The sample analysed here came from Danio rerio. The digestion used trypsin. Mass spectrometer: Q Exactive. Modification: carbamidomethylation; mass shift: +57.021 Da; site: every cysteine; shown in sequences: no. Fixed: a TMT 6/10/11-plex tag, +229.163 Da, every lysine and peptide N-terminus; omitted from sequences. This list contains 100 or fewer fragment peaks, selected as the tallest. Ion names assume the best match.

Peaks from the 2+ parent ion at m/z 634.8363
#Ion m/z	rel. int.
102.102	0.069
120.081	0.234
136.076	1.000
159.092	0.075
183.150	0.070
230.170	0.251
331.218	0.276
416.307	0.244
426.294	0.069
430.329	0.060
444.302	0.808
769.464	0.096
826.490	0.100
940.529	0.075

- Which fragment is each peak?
  331.218: b1+, 444.302: b2+, 769.464: b5+, 826.490: b6+, 940.529: b7+, 426.294: b2-H2O+, 416.307: a2+, 120.081: imm(F), 136.076: imm(Y), 230.170: cleaved tag

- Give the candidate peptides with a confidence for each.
  TIPIDGNYF
Conf.: confident, 99%